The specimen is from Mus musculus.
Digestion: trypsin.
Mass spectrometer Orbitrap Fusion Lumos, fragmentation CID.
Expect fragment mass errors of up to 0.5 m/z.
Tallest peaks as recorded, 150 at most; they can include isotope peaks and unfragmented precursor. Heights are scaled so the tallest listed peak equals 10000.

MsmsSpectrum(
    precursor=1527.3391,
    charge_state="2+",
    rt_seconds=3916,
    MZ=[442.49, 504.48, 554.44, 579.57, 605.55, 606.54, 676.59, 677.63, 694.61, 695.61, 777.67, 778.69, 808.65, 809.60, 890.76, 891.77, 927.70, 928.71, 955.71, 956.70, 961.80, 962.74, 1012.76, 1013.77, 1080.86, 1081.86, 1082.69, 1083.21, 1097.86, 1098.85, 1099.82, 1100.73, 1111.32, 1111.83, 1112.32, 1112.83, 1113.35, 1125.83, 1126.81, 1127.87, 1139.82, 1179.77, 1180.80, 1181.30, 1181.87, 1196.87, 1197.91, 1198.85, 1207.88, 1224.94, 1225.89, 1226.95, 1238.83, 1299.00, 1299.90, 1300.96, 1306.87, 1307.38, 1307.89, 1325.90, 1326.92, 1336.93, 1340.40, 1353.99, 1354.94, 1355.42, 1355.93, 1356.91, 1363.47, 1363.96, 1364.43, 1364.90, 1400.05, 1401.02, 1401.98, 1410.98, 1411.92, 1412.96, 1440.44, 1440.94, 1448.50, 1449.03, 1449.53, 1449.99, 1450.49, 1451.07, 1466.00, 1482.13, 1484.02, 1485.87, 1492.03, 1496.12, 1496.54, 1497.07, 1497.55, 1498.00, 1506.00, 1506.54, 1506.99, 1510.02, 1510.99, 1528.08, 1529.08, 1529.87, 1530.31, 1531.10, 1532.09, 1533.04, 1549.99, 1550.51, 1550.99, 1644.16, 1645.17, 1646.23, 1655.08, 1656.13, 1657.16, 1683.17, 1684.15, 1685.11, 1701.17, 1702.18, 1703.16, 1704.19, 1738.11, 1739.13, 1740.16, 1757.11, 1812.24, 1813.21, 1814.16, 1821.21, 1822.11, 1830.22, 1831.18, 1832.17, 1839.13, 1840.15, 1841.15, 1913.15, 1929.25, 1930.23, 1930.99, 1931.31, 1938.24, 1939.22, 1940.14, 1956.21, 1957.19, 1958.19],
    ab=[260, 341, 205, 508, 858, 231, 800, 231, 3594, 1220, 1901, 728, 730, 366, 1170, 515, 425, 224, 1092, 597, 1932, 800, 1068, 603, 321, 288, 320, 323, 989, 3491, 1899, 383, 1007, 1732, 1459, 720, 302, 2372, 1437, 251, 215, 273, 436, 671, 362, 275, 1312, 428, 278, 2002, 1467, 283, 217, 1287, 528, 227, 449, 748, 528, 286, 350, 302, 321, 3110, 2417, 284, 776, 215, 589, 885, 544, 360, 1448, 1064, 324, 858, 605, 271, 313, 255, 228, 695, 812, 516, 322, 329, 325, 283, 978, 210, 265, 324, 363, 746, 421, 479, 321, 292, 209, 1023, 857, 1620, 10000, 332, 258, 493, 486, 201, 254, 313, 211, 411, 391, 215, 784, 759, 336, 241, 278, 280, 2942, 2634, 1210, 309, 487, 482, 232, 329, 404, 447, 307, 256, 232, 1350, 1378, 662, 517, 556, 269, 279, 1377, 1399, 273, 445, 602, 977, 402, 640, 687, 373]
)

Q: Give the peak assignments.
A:
504.48,y2
605.55,y3
777.67,y5
890.76,y6
961.80,y7
1098.85,y8
1197.91,y9
1299.00,y10
1400.05,y11
1531.10,y12
1644.16,y13
1701.17,y14
1830.22,y15
1929.25,y16
1306.87,y22²⁺
1363.47,y23²⁺
442.49,b2
579.57,b3
694.61,b4
808.65,b5
955.71,b6
1012.76,b7
1125.83,b8
1224.94,b9
1353.99,b10
1410.98,b11
1655.08,b13
1956.21,b16
1080.86,y8-H2O
1683.17,y14-H2O
1684.15,y14-NH3
1207.88,b9-NH3
1336.93,b10-NH3
1506.00,b12-H2O
1738.11,b14-H2O
1839.13,b15-H2O
1938.24,b16-H2O
1939.22,b16-NH3
927.70,a6
1097.86,a8
1196.87,a9
1325.90,a10
606.54,y3+i
695.61,b4+i
778.69,y5+i
809.60,b5+i
891.77,y6+i
956.70,b6+i
962.74,y7+i
1013.77,b7+i
1099.82,y8+i
1126.81,b8+i
1198.85,y9+i
1225.89,b9+i
1299.90,y10+i
1354.94,b10+i
1401.02,y11+i
1411.92,b11+i
1532.09,y12+i
1645.17,y13+i
1656.13,b13+i
1685.11,y14-NH3+i
1702.18,y14+i
1831.18,y15+i
1930.23,y16+i
1940.14,b16-NH3+i
1957.19,b16+i

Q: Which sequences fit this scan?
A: {"(+229.16)-VIHDNFGIVEGLMTTVHAITATQK(+229.16)": "99%"}